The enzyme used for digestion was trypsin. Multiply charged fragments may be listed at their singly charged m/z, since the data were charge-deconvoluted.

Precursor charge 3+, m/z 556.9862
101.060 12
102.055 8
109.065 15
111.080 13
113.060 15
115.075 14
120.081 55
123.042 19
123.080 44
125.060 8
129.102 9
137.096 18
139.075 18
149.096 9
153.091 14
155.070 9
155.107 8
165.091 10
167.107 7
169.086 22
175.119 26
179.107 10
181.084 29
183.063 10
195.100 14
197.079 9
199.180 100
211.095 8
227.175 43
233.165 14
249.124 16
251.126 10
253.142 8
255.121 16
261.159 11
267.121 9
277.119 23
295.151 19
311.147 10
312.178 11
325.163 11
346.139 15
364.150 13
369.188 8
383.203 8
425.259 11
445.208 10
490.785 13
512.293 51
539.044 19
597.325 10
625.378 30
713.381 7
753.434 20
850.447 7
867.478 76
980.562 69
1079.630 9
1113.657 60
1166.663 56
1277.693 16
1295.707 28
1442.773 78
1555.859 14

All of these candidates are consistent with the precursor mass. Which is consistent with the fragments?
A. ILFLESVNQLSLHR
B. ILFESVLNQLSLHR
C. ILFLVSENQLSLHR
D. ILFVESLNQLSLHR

It's B: ILFESVLNQLSLHR. The matched b and y ions number 11 for A, 15 for B, 11 for C and 13 for D.

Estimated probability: 0.99
Marked peaks:
102.055 → Imm-E
120.081 → Imm-F
175.119 → y1
199.180 → a2
227.175 → b2
233.165 → internal LF-CO
249.124 → internal FE-CO
261.159 → internal LF
277.119 → internal FE
295.151 → y2-NH3
312.178 → y2
346.139 → internal FES-H2O
364.150 → internal FES
425.259 → y3
490.785 → y8^2
512.293 → y4
625.378 → y5
713.381 → y12-NH3^2
753.434 → y6
850.447 → y7-NH3
867.478 → y7
980.562 → y8
1079.630 → y9
1166.663 → y10
1277.693 → y11-H2O
1295.707 → y11
1442.773 → y12
1555.859 → y13